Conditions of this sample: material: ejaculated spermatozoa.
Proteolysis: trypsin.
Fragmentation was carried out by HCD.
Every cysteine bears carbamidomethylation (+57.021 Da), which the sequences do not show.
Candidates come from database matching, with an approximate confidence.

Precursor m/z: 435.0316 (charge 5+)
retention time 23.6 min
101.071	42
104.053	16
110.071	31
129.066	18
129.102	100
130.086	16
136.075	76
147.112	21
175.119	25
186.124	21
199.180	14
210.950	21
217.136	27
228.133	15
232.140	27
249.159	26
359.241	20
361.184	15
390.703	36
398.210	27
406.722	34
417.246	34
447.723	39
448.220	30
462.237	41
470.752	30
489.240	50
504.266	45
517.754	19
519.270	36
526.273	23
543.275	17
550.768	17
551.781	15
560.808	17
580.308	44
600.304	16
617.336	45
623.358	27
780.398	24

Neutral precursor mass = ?
Using (m/z − 1.00728) × 5, the mass is 2170.122 Da.

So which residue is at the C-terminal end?
That is arginine (R).

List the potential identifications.
  SKQHLGGSQQLLNYKQEGR [confident, 99%]

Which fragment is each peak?
Y immonium (136.08) | y4 (489.24) | y5 (617.34) | y8++ (504.27) | Q immonium (101.07) | b9++ (462.24) | y7++ (447.72) | y6++ (390.70) | H immonium (110.07) | y2 (232.14) | b8++ (398.21) | y1 (175.12) | y6 (780.40) | b10-NH3++ (517.75) | y9++ (560.81) | y5-NH3 (600.30) | y3 (361.18) | int LN (228.13)

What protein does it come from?
Semenogelin-2 (SEMG2, Q02383), residues 96 to 114.

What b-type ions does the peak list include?
b8 and b9.

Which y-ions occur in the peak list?
y1, y2, y3, y4, y5, y6, y7, y8 and y9.